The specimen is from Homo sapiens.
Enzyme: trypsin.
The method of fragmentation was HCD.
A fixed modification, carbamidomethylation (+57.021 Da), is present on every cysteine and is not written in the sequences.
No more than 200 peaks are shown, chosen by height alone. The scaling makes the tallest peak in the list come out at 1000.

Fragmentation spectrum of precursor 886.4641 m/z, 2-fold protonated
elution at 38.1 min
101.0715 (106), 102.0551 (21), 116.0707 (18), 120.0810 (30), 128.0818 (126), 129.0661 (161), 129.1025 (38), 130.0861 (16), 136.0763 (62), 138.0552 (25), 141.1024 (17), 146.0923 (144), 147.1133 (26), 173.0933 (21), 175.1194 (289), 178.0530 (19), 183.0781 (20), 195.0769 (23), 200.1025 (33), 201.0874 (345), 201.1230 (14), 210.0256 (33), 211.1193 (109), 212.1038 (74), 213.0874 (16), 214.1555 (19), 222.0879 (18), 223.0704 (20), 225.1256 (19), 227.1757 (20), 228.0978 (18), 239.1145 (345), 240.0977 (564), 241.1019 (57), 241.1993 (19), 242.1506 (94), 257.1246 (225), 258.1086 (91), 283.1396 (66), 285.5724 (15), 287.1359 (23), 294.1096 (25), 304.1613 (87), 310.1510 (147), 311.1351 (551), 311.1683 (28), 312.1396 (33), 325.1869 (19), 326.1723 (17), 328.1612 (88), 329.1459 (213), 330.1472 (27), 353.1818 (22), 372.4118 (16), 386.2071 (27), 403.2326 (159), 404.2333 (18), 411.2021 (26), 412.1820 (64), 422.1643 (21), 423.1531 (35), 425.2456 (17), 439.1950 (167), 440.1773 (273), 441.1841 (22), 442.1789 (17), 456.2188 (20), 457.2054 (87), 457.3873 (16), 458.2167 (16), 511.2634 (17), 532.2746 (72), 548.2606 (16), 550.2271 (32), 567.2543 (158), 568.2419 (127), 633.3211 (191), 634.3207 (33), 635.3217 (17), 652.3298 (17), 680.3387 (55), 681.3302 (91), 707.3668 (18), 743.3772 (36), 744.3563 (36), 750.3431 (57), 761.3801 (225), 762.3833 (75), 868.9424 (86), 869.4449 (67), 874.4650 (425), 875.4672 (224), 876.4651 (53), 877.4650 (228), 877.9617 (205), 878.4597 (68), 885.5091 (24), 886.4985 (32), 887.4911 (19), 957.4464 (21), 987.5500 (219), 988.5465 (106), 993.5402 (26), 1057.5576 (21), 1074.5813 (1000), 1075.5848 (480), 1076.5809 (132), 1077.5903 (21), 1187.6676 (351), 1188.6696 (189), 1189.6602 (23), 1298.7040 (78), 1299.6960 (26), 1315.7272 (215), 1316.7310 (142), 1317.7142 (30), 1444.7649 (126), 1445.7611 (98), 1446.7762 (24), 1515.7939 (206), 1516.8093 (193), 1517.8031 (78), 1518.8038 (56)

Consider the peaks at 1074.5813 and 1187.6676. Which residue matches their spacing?
The difference is 113.0863, which corresponds to leucine or isoleucine (L/I), residue mass 113.0841.

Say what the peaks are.
y1 +R = 175.1194, y2 +E = 304.1613, y3 +V = 403.2326, y4 +E = 532.2746, y5 +T = 633.3211, y6 +Q = 761.3801, y7 +L = 874.4650, y8 +I = 987.5500, y9 +S = 1074.5813, y10 +I = 1187.6676, y11 +Q = 1315.7272, y12 +E = 1444.7649, y13 +A = 1515.7939, b2 +QQ = 257.1246, b3 +A = 328.1612, b4 +E = 457.2054, y2-NH3 = 287.1359, y3-NH3 = 386.2071, y6-H2O = 743.3772, y6-NH3 = 744.3563, y9-NH3 = 1057.5576, y11-NH3 = 1298.7040, b2-H2O = 239.1145, b2-NH3 = 240.0977, b3-H2O = 310.1510, b3-NH3 = 311.1351, b4-H2O = 439.1950, b4-NH3 = 440.1773, b5-H2O = 567.2543, b5-NH3 = 568.2419, b6-H2O = 680.3387, b9-H2O = 993.5402, a1 = 101.0715, parent-H2O^2 = 877.4650, internal AE-CO = 173.0933, internal AE-H2O = 183.0781, internal QA = 200.1025, internal AE = 201.0874, internal IS = 201.1230, internal QI-CO = 214.1555, internal IL = 227.1757, internal QI = 242.1506, internal EQ = 258.1086, internal QAE = 329.1459, imm(E) = 102.0551, b2-NH3+i = 241.1019, b3-NH3+i = 312.1396, internal QAE+i = 330.1472, y3+i = 404.2333, b4-NH3+i = 441.1841, y5+i = 634.3207, y5+2i = 635.3217, y6+i = 762.3833, y7+i = 875.4672, y7+2i = 876.4651, parent-H2O^2+i = 877.9617, parent-H2O^2+2i = 878.4597, y8+i = 988.5465, y9+i = 1075.5848, y9+2i = 1076.5809, y9+3i = 1077.5903, y10+i = 1188.6696, y11-NH3+i = 1299.6960, y11+i = 1316.7310, y12+i = 1445.7611, y12+2i = 1446.7762, y13+i = 1516.8093, y13+2i = 1517.8031, y13+3i = 1518.8038

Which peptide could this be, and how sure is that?
1. QQAEQISILQTEVER	99%